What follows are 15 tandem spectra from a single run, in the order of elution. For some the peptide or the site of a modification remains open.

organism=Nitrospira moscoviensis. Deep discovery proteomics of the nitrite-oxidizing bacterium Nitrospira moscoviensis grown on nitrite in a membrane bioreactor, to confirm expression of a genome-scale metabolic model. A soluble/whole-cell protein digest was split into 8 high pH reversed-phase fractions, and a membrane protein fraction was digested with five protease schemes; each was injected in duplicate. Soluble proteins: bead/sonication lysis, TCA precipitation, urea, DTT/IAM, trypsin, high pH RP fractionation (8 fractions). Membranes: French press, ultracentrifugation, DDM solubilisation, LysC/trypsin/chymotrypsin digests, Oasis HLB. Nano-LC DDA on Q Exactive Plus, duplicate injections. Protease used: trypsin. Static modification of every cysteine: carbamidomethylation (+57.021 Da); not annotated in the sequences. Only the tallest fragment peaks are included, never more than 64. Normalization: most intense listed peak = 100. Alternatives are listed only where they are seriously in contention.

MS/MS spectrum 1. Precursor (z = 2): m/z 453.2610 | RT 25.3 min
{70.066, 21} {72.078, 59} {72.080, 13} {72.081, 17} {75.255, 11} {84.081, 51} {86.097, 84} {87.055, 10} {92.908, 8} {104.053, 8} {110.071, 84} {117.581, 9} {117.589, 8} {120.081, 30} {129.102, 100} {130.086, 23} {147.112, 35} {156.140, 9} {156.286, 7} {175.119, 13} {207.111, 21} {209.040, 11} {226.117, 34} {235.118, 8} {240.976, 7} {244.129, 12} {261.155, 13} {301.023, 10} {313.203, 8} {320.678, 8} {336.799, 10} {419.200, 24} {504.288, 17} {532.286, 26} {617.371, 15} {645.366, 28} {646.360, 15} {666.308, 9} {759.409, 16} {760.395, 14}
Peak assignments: {"y1": 147.112, "y2": 261.155, "b3": 419.200, "b4": 532.286, "b5": 645.366, "b6": 759.409, "y1-H2O": 129.102, "y1-NH3": 130.086, "y2-NH3": 244.129, "a4": 504.288, "a5": 617.371, "imm. K-NH3": 84.081, "imm. L/I": 86.097, "imm. N": 87.055, "imm. F": 120.081}
Best candidate: FRDLLNK
Probability correct: 0.95
Calculated mass: 904.5131 Da

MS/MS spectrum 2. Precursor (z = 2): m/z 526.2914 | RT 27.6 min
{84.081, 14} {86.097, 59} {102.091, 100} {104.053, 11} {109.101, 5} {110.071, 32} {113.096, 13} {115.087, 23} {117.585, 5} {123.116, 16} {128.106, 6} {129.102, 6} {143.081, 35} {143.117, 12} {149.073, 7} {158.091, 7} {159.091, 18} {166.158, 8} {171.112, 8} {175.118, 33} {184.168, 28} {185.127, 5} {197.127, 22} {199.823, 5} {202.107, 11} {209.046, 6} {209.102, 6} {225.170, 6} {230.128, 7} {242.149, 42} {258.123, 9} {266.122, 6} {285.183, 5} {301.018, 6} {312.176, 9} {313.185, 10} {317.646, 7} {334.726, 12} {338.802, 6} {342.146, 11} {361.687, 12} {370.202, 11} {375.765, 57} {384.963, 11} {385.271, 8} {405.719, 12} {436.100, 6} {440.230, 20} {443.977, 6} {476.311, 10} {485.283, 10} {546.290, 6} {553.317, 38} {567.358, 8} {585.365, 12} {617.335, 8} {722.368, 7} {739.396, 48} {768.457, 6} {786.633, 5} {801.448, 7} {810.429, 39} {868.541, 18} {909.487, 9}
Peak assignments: {"y1": 175.118, "y2": 312.176, "y3": 440.230, "y4": 553.317, "y5": 739.396, "y5^2": 370.202, "y6": 810.429, "y6^2": 405.719, "b2": 143.081, "b3": 242.149, "b4": 313.185, "y1-NH3": 158.091, "y5-NH3": 722.368, "y5-NH3^2": 361.687, "a2": 115.087, "AV-CO internal": 143.117, "AV internal": 171.112, "AW-CO internal": 230.128, "AW internal": 258.123, "QH internal": 266.122, "imm. L/I": 86.097, "imm. H": 110.071, "imm. W": 159.091}
Best candidate: AAVAWIQHR
Probability correct: 0.99
Calculated mass: 1050.5723 Da

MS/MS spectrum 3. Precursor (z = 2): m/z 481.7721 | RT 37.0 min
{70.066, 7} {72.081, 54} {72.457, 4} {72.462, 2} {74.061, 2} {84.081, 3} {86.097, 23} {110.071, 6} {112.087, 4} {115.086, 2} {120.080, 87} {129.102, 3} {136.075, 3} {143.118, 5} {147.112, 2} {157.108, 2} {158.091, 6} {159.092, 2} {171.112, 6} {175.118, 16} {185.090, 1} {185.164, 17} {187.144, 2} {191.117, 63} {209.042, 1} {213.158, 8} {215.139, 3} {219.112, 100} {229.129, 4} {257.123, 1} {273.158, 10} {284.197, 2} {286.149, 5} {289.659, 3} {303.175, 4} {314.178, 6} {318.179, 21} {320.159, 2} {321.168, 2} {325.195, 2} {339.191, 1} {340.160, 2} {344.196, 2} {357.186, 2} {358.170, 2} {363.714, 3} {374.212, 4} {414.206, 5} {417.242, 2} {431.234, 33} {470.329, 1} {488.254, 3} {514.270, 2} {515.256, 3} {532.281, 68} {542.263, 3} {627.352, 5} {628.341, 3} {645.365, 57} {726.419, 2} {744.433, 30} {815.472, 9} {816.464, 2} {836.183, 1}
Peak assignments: {"y1": 175.118, "y3": 303.175, "y4": 374.212, "y5": 431.234, "y6": 532.281, "y7": 645.365, "y8": 744.433, "y9": 815.472, "b2": 219.112, "b3": 318.179, "y1-H2O": 157.108, "y1-NH3": 158.091, "y2-NH3": 229.129, "y3-NH3": 286.149, "y4-NH3": 357.186, "y5-NH3": 414.206, "y6-H2O": 514.270, "y6-NH3": 515.256, "y7-H2O": 627.352, "y7-NH3": 628.341, "y7-H2O^2": 314.178, "y8-H2O": 726.419, "y8-H2O^2": 363.714, "a2": 191.117, "AV-CO internal": 143.118, "AV internal": 171.112, "VL-CO internal": 185.164, "LT-CO internal": 187.144, "VL internal": 213.158, "LT internal": 215.139, "GAGA internal": 257.123, "AVL internal": 284.197, "imm. V": 72.081, "imm. T": 74.061, "imm. L/I": 86.097, "imm. R-NH3": 112.087, "imm. F": 120.080}
Best candidate: FAVLTGAGAR
Probability correct: 0.99
Calculated mass: 961.5345 Da

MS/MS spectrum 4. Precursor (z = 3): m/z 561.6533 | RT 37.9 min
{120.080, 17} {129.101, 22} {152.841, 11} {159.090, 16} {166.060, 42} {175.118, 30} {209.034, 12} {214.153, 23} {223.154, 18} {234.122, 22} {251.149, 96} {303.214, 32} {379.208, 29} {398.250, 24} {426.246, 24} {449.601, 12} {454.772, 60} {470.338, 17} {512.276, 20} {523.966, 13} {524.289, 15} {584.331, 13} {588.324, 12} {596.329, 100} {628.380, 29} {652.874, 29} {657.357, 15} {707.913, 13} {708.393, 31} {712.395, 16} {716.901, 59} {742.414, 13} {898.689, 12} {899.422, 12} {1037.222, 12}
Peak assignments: {"y1": 175.118, "y4": 426.246, "y8^2": 454.772, "y11^2": 596.329, "y12^2": 652.874, "y13^2": 716.901, "b2": 251.149, "b3": 379.208, "y13-NH3^2": 708.393, "a2": 223.154}
Best candidate: LHQIPADVLNRPGPR
Probability correct: 0.90
Calculated mass: 1681.9376 Da

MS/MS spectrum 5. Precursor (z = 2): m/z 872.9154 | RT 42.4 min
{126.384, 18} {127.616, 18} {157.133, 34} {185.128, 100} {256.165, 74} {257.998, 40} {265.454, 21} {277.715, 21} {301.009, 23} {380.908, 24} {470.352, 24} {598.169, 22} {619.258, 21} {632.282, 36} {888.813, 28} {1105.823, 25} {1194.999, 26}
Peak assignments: {"y6": 632.282, "b2": 185.128, "b3": 256.165, "a2": 157.133}
Best candidate: ALALSSGPTWEGHSM(+15.99)GK
Probability correct: 0.60
Competing matches: other, 0.40

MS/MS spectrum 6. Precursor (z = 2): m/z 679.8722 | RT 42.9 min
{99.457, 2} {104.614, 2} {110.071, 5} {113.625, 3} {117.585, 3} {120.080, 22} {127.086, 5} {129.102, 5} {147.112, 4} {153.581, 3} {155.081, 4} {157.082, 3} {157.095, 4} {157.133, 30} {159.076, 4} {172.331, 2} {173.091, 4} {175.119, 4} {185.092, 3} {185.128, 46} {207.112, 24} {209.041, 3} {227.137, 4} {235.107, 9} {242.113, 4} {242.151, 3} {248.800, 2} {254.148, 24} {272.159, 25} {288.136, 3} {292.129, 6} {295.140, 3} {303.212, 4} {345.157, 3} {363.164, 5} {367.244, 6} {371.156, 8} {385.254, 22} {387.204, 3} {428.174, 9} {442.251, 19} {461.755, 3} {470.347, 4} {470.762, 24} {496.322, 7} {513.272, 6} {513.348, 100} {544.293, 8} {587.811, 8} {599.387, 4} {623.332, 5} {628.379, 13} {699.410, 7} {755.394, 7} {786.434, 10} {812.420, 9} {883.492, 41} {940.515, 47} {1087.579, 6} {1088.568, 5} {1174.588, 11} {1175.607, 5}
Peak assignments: {"y1": 147.112, "y2": 303.212, "y4": 513.348, "y5": 628.379, "y6": 699.410, "y7": 786.434, "y8": 883.492, "y8^2": 442.251, "y9": 940.515, "y9^2": 470.762, "y10": 1087.579, "y10^2": 544.293, "y11^2": 587.811, "y12^2": 623.332, "b2": 185.128, "b3": 272.159, "y1-H2O": 129.102, "y4-NH3": 496.322, "y9-H2O^2": 461.755, "b3-H2O": 254.148, "a2": 157.133, "GP-CO internal": 127.086, "GP internal": 155.081, "PS-CO internal": 157.095, "AS internal": 159.076, "PS internal": 185.092, "SF-CO internal": 207.112, "SF internal": 235.107, "GPS internal": 242.113, "SFG internal": 292.129, "ASFG internal": 363.164, "PLR internal": 367.244, "PSAD internal": 371.156, "imm. F": 120.080}
Best candidate: LASFGPSADPLRK
Probability correct: 0.99
Calculated mass: 1357.7354 Da

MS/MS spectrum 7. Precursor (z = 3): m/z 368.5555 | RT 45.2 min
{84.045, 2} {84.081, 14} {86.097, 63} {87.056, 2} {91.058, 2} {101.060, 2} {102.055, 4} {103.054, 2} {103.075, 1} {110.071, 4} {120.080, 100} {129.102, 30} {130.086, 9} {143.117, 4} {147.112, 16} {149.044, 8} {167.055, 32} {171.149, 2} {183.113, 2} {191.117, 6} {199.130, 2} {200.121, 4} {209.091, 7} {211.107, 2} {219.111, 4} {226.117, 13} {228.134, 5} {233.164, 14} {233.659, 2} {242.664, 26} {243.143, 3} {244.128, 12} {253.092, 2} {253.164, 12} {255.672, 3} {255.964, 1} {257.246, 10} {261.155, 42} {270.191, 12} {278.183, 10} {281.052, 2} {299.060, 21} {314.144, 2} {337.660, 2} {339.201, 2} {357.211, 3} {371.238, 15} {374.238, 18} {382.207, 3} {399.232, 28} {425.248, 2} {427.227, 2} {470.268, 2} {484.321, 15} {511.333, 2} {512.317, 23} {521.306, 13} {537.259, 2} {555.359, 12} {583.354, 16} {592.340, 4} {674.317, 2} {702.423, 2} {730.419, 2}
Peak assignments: {"y1": 147.112, "y2": 261.155, "y3": 374.238, "y4": 521.306, "y5": 592.340, "b2": 270.191, "b3": 399.232, "b3^2": 200.121, "b4": 512.317, "b5": 583.354, "b6": 730.419, "y1-H2O": 129.102, "y1-NH3": 130.086, "y2-H2O": 243.143, "y2-NH3": 244.128, "y3-NH3": 357.211, "b2-NH3": 253.164, "b3-NH3": 382.207, "b3-H2O^2": 191.117, "b8-H2O^2": 470.268, "a3": 371.238, "a4": 484.321, "a5": 555.359, "a6": 702.423, "AF internal": 219.111, "LN internal": 228.134, "imm. E-H2O": 84.045, "imm. K-NH3": 84.081, "imm. L/I": 86.097, "imm. N": 87.056, "imm. E": 102.055, "imm. F": 120.080}
Best candidate: LRELAFLNK
Probability correct: 0.99
Calculated mass: 1102.6499 Da

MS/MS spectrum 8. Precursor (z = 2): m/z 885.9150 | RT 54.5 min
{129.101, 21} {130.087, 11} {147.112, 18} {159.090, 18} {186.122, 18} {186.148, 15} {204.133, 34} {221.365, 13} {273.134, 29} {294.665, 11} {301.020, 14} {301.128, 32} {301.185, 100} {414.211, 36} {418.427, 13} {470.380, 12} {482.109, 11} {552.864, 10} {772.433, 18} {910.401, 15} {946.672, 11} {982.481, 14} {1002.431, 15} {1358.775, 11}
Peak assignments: {"y1": 147.112, "y2": 204.133, "y3": 301.185, "y9": 982.481, "b2": 301.128, "b3": 414.211, "y1-H2O": 129.101, "y1-NH3": 130.087, "y2-H2O": 186.122, "a2": 273.134, "imm. W": 159.090}
Best candidate: NWLMPM(+15.99)HQTDSLPGK
Probability correct: 0.50
Competing matches: NWLM(+15.99)PMHQTDSLPGK, 0.35

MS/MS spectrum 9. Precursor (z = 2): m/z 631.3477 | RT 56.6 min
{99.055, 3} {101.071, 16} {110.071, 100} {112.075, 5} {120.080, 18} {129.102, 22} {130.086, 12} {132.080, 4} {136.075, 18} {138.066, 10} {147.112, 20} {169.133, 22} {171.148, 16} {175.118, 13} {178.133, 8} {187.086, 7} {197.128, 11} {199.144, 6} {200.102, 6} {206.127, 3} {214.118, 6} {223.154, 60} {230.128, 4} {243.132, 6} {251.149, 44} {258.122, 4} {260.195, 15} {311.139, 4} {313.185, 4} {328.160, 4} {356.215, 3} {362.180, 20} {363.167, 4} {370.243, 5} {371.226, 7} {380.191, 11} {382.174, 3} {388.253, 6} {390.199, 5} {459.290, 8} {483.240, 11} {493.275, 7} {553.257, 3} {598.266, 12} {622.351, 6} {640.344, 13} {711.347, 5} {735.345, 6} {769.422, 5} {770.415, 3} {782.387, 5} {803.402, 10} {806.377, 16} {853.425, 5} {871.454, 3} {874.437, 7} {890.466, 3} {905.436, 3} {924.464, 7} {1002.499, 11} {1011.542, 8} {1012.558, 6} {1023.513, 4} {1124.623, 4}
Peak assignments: {"y1": 147.112, "y2": 260.195, "y3": 388.253, "y4": 459.290, "y5": 622.351, "y6": 769.422, "y8": 1011.542, "y9": 1124.623, "b2": 251.149, "b3": 380.191, "b4": 493.275, "b5": 640.344, "b6": 803.402, "b7": 874.437, "b8": 1002.499, "y1-H2O": 129.102, "y1-NH3": 130.086, "y3-H2O": 370.243, "y3-NH3": 371.226, "b3-H2O": 362.180, "a2": 223.154, "AQ internal": 200.102, "LE internal": 243.132, "FY internal": 311.139, "AQL internal": 313.185, "LEI internal": 356.215, "FYA internal": 382.174, "EIF internal": 390.199, "imm. Q": 101.071, "imm. H": 110.071, "imm. F": 120.080, "imm. Y": 136.075}
Best candidate: HLEIFYAQLK
Probability correct: 0.99
Calculated mass: 1260.6867 Da

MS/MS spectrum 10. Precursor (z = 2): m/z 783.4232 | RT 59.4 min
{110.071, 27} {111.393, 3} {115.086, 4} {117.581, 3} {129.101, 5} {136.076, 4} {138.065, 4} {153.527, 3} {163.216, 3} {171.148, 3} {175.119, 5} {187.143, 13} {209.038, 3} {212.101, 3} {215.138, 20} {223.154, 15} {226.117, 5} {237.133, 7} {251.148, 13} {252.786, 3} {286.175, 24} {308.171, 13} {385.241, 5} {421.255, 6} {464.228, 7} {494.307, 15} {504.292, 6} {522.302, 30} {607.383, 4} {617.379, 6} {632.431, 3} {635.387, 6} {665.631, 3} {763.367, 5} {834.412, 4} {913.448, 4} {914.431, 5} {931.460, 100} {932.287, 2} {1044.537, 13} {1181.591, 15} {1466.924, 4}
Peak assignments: {"y1": 175.119, "y4": 464.228, "y7": 763.367, "y8": 834.412, "y9": 931.460, "y10": 1044.537, "y11": 1181.591, "b2": 215.138, "b3": 286.175, "b4": 385.241, "b5": 522.302, "b6": 635.387, "y9-H2O": 913.448, "y9-NH3": 914.431, "b5-H2O": 504.292, "b6-H2O": 617.379, "a2": 187.143, "a5": 494.307, "HI-CO internal": 223.154, "PAG internal": 226.117, "VH internal": 237.133, "HI internal": 251.148, "AVH internal": 308.171, "IAVH internal": 421.255, "imm. H": 110.071}
Best candidate: TIAVHIPAGIETGMR
Probability correct: 0.99
Calculated mass: 1564.8395 Da

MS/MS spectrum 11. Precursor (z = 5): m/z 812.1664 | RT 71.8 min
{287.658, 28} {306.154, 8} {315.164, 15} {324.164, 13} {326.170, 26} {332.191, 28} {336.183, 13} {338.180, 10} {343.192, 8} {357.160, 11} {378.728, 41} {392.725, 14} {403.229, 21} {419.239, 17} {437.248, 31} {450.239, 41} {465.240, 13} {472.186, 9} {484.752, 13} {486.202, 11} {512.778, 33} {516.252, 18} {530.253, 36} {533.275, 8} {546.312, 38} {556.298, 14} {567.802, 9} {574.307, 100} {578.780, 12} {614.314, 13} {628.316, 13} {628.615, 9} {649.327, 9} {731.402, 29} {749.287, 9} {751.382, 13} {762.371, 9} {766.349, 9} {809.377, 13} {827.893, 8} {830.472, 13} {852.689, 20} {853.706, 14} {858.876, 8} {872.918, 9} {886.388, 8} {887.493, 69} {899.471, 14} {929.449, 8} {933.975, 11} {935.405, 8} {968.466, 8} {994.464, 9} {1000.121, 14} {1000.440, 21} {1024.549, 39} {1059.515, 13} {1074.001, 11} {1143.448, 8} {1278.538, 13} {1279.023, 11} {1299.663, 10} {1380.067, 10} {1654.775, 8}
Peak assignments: {"y3": 332.191, "y4": 403.229, "y7": 731.402, "y8": 830.472, "y9": 887.493, "y10": 1024.549, "y10^2": 512.778, "y12": 1299.663, "y14^2": 751.382, "y16^2": 872.918, "y19^2": 1074.001, "y27^3": 1000.121, "b3": 338.180, "b4": 437.248, "b5": 574.307, "b5^2": 287.658, "b6^2": 336.183, "b7^2": 392.725, "b8": 899.471, "b8^2": 450.239, "b9^2": 530.253, "b10^2": 578.780, "b11^2": 628.316, "b15^2": 858.876, "b22^2": 1278.538, "b22^3": 852.689, "y3-NH3": 315.164, "y11-H2O^2": 567.802, "b4-H2O": 419.239, "b5-H2O": 556.298, "a5": 546.312, "SVH-H2O internal": 306.154, "SVH internal": 324.164, "PLD internal": 326.170, "CPV internal": 357.160, "DCPV internal": 472.186, "PLDC internal": 486.202}
Best candidate: HLSVHPLDCPVCDADGHCELQDMAFQHGVTNLANAK
Probability correct: 0.99
Calculated mass: 4055.8135 Da

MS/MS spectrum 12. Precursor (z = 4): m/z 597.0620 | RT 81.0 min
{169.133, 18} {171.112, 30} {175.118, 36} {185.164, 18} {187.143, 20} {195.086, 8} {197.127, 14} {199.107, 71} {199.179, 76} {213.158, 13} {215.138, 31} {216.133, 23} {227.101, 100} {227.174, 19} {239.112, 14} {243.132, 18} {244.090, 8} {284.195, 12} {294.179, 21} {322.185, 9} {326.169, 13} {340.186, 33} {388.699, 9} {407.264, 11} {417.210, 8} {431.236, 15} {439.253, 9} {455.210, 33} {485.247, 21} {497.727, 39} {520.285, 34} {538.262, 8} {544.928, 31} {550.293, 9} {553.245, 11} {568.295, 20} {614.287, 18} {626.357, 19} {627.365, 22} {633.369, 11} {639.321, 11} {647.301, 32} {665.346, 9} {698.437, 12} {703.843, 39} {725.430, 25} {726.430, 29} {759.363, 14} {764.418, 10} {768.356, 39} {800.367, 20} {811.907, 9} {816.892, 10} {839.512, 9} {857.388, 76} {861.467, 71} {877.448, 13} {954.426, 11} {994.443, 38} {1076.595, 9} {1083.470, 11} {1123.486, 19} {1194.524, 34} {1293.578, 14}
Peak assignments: {"y2": 294.179, "y3": 407.264, "y5": 665.346, "y7": 861.467, "y7^2": 431.236, "y9": 1076.595, "b2": 227.174, "b3": 284.195, "b6": 627.365, "b7": 764.418, "a2": 199.179}
Best candidate: ILGLETHTEWESKPVEEIFK
Probability correct: 0.90
Calculated mass: 2384.2264 Da
Looks chimeric with: GVPEIVAEHGWEYFR, charge 3, m/z 596.96; its peaks: y1 175.118, y2 322.185, y3 485.247, y4 614.287, y5 800.367, y6 857.388, y7 994.443, y8 1123.486, y9 1194.524

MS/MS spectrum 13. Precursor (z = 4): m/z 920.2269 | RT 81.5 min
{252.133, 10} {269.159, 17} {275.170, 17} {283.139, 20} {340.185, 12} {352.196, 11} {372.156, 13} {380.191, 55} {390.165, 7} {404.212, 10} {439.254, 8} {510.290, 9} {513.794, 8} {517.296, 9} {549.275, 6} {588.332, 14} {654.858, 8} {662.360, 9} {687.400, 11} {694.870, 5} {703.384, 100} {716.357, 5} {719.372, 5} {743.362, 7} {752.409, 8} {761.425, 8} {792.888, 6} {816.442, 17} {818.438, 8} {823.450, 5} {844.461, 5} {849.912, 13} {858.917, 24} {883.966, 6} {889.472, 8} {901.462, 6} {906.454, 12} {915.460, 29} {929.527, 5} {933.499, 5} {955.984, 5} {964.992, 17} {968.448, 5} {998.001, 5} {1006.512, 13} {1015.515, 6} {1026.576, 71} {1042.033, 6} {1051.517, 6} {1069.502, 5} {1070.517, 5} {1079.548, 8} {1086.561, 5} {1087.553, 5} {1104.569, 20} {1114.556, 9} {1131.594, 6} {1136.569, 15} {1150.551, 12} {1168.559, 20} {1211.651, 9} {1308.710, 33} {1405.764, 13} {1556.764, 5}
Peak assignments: {"y3": 275.170, "y4": 404.212, "y5": 517.296, "y6": 588.332, "y7": 687.400, "y8": 816.442, "y9": 929.527, "y10": 1026.576, "y10^2": 513.794, "y12": 1211.651, "y13": 1308.710, "y13^2": 654.858, "y14": 1405.764, "y14^2": 703.384, "b3": 390.165, "b6": 716.357, "b8": 968.448, "b9": 1069.502, "b10": 1168.559, "b15^2": 858.917, "b16^2": 915.460, "b17^2": 964.992, "b18^2": 1015.515, "b20^2": 1079.548, "b21^2": 1136.569, "y14-NH3^2": 694.870, "b3-H2O": 372.156, "b10-CH4SO": 1104.569, "b10-H2O": 1150.551, "b13-H2O^2": 743.362, "b14-H2O^2": 792.888, "b15-H2O^2": 849.912, "b16-H2O^2": 906.454, "b17-H2O^2": 955.984, "b18-H2O^2": 1006.512, "b19-H2O^2": 1042.033, "PPG internal": 252.133, "PGQ internal": 283.139, "PIE internal": 340.185, "PPGQ internal": 380.191, "PIEV internal": 439.254, "PIEVA internal": 510.290, "PHTVN internal": 549.275, "PHTVNI internal": 662.360}
Best candidate: ELM(+15.99)VQVHDTVPHTVNIVTAGNPPGQPIEVALEAGK with an M+1 precursor
Probability correct: 0.90
Calculated mass: 3675.8930 Da

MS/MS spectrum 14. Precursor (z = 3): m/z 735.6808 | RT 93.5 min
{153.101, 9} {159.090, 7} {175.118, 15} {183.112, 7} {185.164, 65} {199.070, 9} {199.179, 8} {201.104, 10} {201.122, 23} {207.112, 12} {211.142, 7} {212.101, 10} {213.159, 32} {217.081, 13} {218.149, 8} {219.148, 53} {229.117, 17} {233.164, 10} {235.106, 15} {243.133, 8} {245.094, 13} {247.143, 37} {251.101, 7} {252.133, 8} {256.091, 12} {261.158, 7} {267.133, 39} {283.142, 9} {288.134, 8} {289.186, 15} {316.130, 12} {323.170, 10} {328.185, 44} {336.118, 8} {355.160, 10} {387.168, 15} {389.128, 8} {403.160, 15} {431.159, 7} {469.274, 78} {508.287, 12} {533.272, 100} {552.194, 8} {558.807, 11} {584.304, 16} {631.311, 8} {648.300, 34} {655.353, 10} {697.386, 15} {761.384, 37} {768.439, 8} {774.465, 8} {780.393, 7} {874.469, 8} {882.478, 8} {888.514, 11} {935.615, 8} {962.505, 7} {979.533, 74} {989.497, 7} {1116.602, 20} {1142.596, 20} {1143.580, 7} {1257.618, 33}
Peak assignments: {"y2": 218.149, "y3": 289.186, "y5": 533.272, "y6": 648.300, "y7": 761.384, "y8": 874.469, "y9": 989.497, "b2": 247.143, "b7": 780.393, "y2-NH3": 201.122, "y5-CH4SO": 469.274, "y6-CH4SO": 584.304, "y7-CH4SO": 697.386, "a2": 219.148, "PM(+15.99)A internal": 316.130, "YGD internal": 336.118, "PM(+15.99)AA internal": 387.168, "GDTD internal": 389.128, "DPM(+15.99)A internal": 431.159}
Best candidate: VFIDGTFYGDTDILDPM(+15.99)AAK
Probability correct: 0.90
Calculated mass: 2204.0347 Da
Looks chimeric with: IVDYPNLFGYLR, charge 2, m/z 735.39; its peaks: y1 175.118, b2 213.159, b3 328.185, y4 508.287, y5 655.353, y6 768.439, y7 882.478, y8 979.533, y9 1142.596, y10 1257.618

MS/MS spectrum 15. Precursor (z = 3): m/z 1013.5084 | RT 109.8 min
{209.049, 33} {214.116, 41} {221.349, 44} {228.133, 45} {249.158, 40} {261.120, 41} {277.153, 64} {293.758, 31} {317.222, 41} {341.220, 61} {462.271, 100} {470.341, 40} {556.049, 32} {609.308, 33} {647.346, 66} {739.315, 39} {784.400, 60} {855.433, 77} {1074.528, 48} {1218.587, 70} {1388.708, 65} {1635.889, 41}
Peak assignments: {"y7": 647.346, "y8": 784.400, "y9": 855.433, "y14": 1388.708, "y23^2": 1218.587, "b2": 277.153, "a2": 249.158, "VGG internal": 214.116, "GGL internal": 228.133}
Best candidate: IYVGGLPYSTTEQQLSDLFAAHGSVASAR
Probability correct: 0.60
Competing matches: other, 0.40